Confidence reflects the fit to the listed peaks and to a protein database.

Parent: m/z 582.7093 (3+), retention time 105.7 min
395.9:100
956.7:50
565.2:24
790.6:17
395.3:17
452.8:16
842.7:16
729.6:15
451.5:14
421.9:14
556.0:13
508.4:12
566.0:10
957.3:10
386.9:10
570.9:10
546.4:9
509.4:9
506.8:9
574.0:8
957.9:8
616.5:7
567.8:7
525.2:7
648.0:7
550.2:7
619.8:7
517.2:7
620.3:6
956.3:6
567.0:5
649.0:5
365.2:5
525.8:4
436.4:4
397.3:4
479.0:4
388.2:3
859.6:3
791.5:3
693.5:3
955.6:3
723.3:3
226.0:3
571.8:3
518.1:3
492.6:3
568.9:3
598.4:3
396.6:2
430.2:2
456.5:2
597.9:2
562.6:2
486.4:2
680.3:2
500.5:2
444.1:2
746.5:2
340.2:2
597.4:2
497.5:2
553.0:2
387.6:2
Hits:
- (+304.21)-VLVLLNPQGGK(+304.21) (prob. 0.99)
PTMs: a TMTpro tag on the N-terminus and a TMTpro tag on K11
Formula: C68[13C]14H142N16[15N]4O20
Calculated mass: 1745.1060 Da
Precursor error: +0.0 ppm
Bond coverage: 7 of 10
Protein match: Sphingosine kinase 1 (Sphk1, Q8CI15)
Protein's organism: Mus musculus
Observed mass: 1745.106 Da
Ion assignments:
- 395.9: y5(2+)
- 421.9: b5(2+)
- 451.5: y1
- 452.8: y6(2+)
- 479.0: b6(2+)
- 508.4: y2
- 616.5: b3
- 693.5: y4
- 729.6: b4
- 790.6: y5
- 791.5: y5 13C
- 842.7: b5
- 956.7: b6

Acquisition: Origin (species): Mus musculus. Conditions of this sample: material: retina; mixed conditions: nine mouse strains at 4, 12 and 18 months, both sexes, plus pooled carrier channel. enzyme=trypsin. Peptides were fragmented with CID and the spectra were recorded on Orbitrap Eclipse. Expect fragment mass errors of up to 0.5 m/z.